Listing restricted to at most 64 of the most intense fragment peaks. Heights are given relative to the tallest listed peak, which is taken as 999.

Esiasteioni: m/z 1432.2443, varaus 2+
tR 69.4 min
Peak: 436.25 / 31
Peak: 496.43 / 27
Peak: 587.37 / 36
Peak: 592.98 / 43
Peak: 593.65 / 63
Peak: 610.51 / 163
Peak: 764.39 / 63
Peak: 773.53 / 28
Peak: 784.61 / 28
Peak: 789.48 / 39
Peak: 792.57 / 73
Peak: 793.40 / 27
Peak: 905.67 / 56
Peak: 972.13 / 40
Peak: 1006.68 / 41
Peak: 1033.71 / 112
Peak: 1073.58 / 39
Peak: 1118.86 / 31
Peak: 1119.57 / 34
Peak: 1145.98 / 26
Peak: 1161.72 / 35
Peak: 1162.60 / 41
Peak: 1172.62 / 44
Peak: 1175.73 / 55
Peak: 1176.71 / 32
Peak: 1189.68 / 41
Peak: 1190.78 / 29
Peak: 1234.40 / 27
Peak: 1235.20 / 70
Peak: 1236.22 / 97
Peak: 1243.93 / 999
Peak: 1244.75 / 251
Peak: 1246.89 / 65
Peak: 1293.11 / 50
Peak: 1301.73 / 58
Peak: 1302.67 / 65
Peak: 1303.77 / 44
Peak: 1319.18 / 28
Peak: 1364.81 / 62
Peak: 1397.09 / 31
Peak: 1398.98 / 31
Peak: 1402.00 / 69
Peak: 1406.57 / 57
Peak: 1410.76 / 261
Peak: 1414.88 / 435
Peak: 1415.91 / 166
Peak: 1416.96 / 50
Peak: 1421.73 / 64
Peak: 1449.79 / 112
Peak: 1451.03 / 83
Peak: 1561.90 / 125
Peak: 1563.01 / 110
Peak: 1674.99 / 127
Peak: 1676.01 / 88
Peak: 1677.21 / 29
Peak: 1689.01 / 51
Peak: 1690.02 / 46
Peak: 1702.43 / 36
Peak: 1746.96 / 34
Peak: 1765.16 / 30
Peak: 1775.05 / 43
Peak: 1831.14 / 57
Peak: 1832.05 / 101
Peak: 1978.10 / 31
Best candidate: VYDREELQGVLFPAAGTMLYPPLQR 99%
Mods: none
Chemical formula: C131H203N33O37S
Calculated mass: 2862.4738 Da
Precursor error: +0.1 ppm
Share of listed intensity explained: 63%
Bond coverage: 13 of 24
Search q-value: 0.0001
Protein: Uncharacterized protein (Tb08.4A8.150, Q57UZ6)
What each peak is: 1243.93 (y22++) | 1414.88 (y13) | 1415.91 (y13 iso1) | 610.51 (y5) | 1674.99 (y15) | 1561.90 (y14) | 1033.71 (b8) | 1449.79 (b12) | 1563.01 (y14 iso1) | 1676.01 (y15 iso1) | 792.57 (b6) | 1246.89 (y11) | 1302.67 (b11) | 764.39 (a6) | 1831.14 (y17) | 905.67 (b7) | 1175.73 (y10) | 1689.01 (b15) | 1690.02 (b15 iso1) | 1172.62 (b10-NH3) | 1303.77 (b11 iso1) | 1189.68 (b10) | 1073.58 (b9-NH3) | 1161.72 (a10) | 1176.71 (y10 iso1) | 1978.10 (b18) | 1118.86 (y9) | 1190.78 (b10 iso1) | 773.53 (y6) | 496.43 (y4-NH3) | 793.40 (b6 iso1)

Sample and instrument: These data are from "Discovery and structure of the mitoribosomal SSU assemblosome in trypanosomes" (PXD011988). The sample was taken from Trypanosoma brucei brucei TREU927. Proteins were subjected to digestion with trypsin. The mass spectrometer used for acquisition was LTQ Orbitrap Elite. The fragment scans are low resolution (about ±0.5 m/z).